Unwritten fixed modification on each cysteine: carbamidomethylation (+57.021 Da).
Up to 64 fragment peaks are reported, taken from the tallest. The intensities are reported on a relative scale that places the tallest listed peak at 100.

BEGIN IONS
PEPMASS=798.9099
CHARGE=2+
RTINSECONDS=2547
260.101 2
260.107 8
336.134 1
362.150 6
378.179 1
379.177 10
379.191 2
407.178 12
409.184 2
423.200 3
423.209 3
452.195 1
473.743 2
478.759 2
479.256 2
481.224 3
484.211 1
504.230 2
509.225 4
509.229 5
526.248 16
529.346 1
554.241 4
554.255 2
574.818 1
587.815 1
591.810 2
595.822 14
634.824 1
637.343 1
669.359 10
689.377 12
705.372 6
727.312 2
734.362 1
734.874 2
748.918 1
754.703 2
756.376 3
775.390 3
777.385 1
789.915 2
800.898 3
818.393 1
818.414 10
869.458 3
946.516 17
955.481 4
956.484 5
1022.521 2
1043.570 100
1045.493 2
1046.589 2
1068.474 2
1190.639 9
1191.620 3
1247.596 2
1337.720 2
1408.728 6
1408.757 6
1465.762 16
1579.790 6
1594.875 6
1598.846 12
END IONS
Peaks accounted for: 529.346 y4, 689.377 y5, 818.414 y6, 946.516 y7, 1043.570 y8, 1190.639 y9, 595.822 y9++, 1337.720 y10, 669.359 y10++, 1408.728 y11, 1465.762 y12, 260.107 b3, 407.178 b4, 554.241 b5, 1068.474 b9, 526.248 a5, 423.200 int GAFF, 756.376 int PKECLQ
Candidates, best first:
1) MGAFFPKECLQIR (near certain)
Mass error: +6.3 ppm | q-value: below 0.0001 | From protein: DUF4377 domain-containing protein (D1632_13640, A0A3M7LC77) | Protein positions: 1-13 | Protein's organism: Chryseobacterium nematophagum | Order taken from the database: L10-R13

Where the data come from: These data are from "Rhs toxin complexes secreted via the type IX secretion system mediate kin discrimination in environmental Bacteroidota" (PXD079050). The sample is from Chryseobacterium nematophagum. Sample conditions: material: culture supernatant (secreted proteins); genotype: wild type; time: overnight culture; extract: TCA precipitation. Protease for the digest: trypsin. Analysis was carried out on timsTOF HT.